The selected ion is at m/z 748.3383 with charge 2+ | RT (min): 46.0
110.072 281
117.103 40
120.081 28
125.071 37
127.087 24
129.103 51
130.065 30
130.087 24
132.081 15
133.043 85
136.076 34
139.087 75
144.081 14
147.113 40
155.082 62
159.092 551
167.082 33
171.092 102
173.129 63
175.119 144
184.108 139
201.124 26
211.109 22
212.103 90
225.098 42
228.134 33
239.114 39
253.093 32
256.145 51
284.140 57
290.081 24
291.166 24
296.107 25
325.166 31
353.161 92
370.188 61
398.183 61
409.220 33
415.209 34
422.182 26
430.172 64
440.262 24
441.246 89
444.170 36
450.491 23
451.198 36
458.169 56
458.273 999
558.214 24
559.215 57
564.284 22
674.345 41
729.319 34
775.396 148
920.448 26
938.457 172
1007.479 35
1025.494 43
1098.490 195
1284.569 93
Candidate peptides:
1. [Carbamidomethyl]-GPWC[Carbamidomethyl]YTTDPSVR, probability 0.70
Precursor neutral mass: 1494.662 Da
Peaks accounted for:
110.072 281 n/a
117.103 40 n/a
120.081 28 n/a
125.071 37 n/a
127.087 24 n/a
129.103 51 n/a
130.065 30 n/a
130.087 24 n/a
132.081 15 n/a
133.043 85 C(cam) immonium
136.076 34 Y immonium
139.087 75 n/a
144.081 14 n/a
147.113 40 n/a
155.082 62 n/a
159.092 551 W immonium
167.082 33 n/a
171.092 102 n/a
173.129 63 n/a
175.119 144 y1
184.108 139 a2
201.124 26 n/a
211.109 22 n/a
212.103 90 b2
225.098 42 n/a
228.134 33 n/a
239.114 39 n/a
253.093 32 n/a
256.145 51 int(PW-CO)
284.140 57 int(PW)
290.081 24 n/a
291.166 24 n/a
296.107 25 n/a
325.166 31 n/a
353.161 92 n/a
370.188 61 a3
398.183 61 b3
409.220 33 n/a
415.209 34 n/a
422.182 26 n/a
430.172 64 n/a
440.262 24 y4-H2O
441.246 89 y4-NH3
444.170 36 int(PWC[Carbamidomethyl])
450.491 23 n/a
451.198 36 n/a
458.169 56 n/a
458.273 999 y4
558.214 24 b4
559.215 57 n/a
564.284 22 n/a
674.345 41 y6
729.319 34 n/a
775.396 148 y7
920.448 26 y8-H2O
938.457 172 y8
1007.479 35 n/a
1025.494 43 n/a
1098.490 195 y9
1284.569 93 y10

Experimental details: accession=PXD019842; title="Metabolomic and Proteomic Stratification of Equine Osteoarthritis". organism=Equus caballus. The sample: material: synovial fluid; extract: ProteoMiner depleted. For digestion, trypsin was used. Run on Q Exactive.